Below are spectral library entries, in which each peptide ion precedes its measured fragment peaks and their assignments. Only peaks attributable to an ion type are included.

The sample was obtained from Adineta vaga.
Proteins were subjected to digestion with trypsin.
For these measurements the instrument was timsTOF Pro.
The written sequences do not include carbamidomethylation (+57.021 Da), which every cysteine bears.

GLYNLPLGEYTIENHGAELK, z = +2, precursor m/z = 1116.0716
268.168 5 PLG internal
278.114 8 YN internal
334.177 7 b3
391.197 10 LYN internal
448.220 33 b4
533.308 39 a5
544.280 39 b5-NH3
561.305 100 b5
630.365 9 a6
654.359 7 y6
658.359 15 b6
768.398 12 y7
826.919 5 y15-H2O^2
828.462 4 b8
835.925 37 y15^2
880.428 4 y8-NH3
892.455 6 y16^2
897.447 18 y8
949.484 13 y17^2
1010.532 4 y9
1031.015 5 y18^2
1107.054 9 precursor-H2O^2
1107.560 32 precursor-NH3^2
1111.581 17 y10
1274.629 5 y11
1670.846 16 y15
Certainty: confident

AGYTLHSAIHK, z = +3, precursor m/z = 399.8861
266.162 11 y2-H2O
284.171 31 y2
304.130 34 GYT-H2O internal
322.141 8 GYT internal
337.689 11 y6-H2O^2
346.695 10 y6^2
397.257 9 y3
468.293 28 y4
555.324 69 y5
563.803 39 y10^2
674.375 25 y6-H2O
692.386 100 y6
712.344 18 b7-H2O
730.354 17 b7
783.376 10 b8-H2O
805.474 7 y7
914.468 9 b9
Certainty: confident

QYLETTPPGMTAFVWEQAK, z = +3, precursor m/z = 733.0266
405.213 14 b3
475.251 17 y4
484.224 19 PPGMT internal
534.256 13 b4
555.258 25 PPGMTA internal
617.292 15 b5-H2O
661.332 100 y5
673.839 15 y12-H2O^2
674.328 25 y12-NH3^2
708.356 15 a6
718.341 62 b6-H2O
722.356 17 y13-H2O^2
731.365 82 y13^2
736.351 45 b6
760.403 69 y6
907.463 57 y7
978.505 27 y8
987.475 14 b9
Certainty: confident

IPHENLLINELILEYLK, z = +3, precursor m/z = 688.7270
406.196 14 LEY internal
423.265 11 y3
470.258 9 ENLL internal
478.206 6 PHEN internal
514.286 6 b9-NH3^2
519.285 5 ILEY internal
552.307 24 y4
587.326 5 b10^2
591.287 21 b5
665.386 71 y5
704.370 56 b6
778.472 69 y6
789.461 7 a7
800.431 8 b7-NH3
817.459 100 b7
891.557 39 y7
930.536 16 b8
1002.590 5 y8-H2O
1020.602 15 y8
1044.586 15 b9
1134.635 11 y9
1173.622 9 b10
Certainty: confident

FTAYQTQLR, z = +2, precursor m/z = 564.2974
221.128 3 a2
231.112 20 b2-H2O
302.148 9 b3-H2O
320.162 5 b3
416.263 14 y3
517.311 31 y4
521.233 3 YQTQ internal
555.792 4 precursor-NH3^2
627.357 12 y5-H2O
628.346 11 y5-NH3
645.370 62 y5
808.429 76 y6
861.468 4 y7-H2O
862.451 7 y7-NH3
879.468 100 y7
980.515 22 y8
Certainty: confident

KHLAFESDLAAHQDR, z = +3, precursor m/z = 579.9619
249.137 7 b2-NH3
278.136 13 y4^2
313.656 13 y5^2
351.249 7 a3
361.235 7 b3-H2O
379.247 21 b3
381.153 7 HQD internal
405.717 19 y7^2
418.206 20 y3
450.280 18 b4
464.735 10 b8^2
521.273 9 b9^2
537.264 67 y14^3
555.265 60 y4
571.271 20 y10^2
573.966 13 precursor-H2O^3
609.276 12 y5-NH3
626.300 93 y5
644.801 25 y11^2
680.317 63 y12^2
697.338 100 y6
726.385 7 b6
736.861 47 y13^2
737.360 49 y13^2 isotope
810.424 30 y7
910.446 8 b8-H2O
928.451 30 b8
1012.482 31 y9
1112.583 7 b10
1141.518 7 y10
Certainty: confident